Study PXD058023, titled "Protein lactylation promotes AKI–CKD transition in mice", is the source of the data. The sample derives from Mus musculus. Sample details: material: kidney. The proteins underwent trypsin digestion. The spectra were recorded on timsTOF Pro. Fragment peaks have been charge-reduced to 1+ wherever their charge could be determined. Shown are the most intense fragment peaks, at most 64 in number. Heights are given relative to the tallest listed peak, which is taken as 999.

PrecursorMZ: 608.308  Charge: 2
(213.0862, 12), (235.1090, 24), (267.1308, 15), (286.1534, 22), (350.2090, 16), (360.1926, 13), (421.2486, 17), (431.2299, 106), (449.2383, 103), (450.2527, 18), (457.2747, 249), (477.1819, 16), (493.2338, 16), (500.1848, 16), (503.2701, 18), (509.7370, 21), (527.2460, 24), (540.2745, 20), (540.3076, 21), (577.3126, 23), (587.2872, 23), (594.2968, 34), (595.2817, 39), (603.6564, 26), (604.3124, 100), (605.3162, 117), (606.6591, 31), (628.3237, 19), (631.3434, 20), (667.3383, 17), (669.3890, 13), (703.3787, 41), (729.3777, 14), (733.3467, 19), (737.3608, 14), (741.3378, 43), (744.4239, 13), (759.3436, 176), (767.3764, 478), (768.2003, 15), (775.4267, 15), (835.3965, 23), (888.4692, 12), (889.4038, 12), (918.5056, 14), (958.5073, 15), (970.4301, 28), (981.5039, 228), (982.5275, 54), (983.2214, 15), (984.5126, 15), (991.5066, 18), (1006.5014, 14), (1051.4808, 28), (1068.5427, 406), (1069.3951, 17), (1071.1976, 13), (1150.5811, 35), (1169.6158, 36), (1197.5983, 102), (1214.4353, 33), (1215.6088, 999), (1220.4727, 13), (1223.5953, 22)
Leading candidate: FSK[hydroxyisobutyryl]YM[Oxidation]PNVK (0.90)
Modifications: hydroxyisobutyrylation on K3 and oxidation on M5
Formula: C56H86N12O16S
Cleavages seen: 6 of 8
Organism: Mus musculus
Measured neutral mass: 1214.601 Da
Order not shown by the fragments: P6-N7, V8-K9
Peak assignments:
prec	1215.6088
y6	767.3764
y8	1068.5427
y4	457.2747
y7	981.5039
b5	759.3436
b3-H2O	431.2299
b3	449.2383
y5	604.3124
b5-H2O	741.3378
y6-CH4SO	703.3787
b4-NH3	595.2817
b4-H2O	594.2968
b7	970.4301
b8-H2O	1051.4808
b2	235.1090
y5-NH3	587.2872
a3	421.2486